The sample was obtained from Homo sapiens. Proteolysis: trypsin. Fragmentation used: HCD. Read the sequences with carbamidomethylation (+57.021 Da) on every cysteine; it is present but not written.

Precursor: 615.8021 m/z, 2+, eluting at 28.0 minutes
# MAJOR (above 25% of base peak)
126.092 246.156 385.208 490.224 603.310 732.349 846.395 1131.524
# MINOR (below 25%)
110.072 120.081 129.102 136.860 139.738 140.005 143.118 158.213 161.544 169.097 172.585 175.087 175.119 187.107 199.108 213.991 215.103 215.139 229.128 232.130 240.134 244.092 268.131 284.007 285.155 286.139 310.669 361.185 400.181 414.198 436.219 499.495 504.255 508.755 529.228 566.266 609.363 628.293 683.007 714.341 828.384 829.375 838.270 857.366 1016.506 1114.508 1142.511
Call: VDK(ac)NEIEDAR, near certain
PTMs: acetylation on K3
Formula: C50H83N15O21
Calculated mass: 1229.5888 Da
Bond coverage: 9 of 9
From protein: NAD-capped RNA hydrolase NUDT12 (NUDT12, Q9BQG2)
Fragment matches:
126.092,imm K(ac)-NH3
143.118,imm K(ac)
175.119,y1
187.107,a2
215.103,b2
229.128,y2-NH3
244.092,int NE
246.156,y2
285.155,int K(ac)N
286.139,int DK(ac)
361.185,y3
385.208,b3
400.181,int DK(ac)N
414.198,int K(ac)NE
490.224,y4
508.755,y8²⁺
529.228,int DK(ac)NE
566.266,y9²⁺
603.310,y5
628.293,b5
714.341,y6-H2O
732.349,y6
828.384,y7-H2O
829.375,y7-NH3
846.395,y7
1016.506,y8
1114.508,y9-NH3
1131.524,y9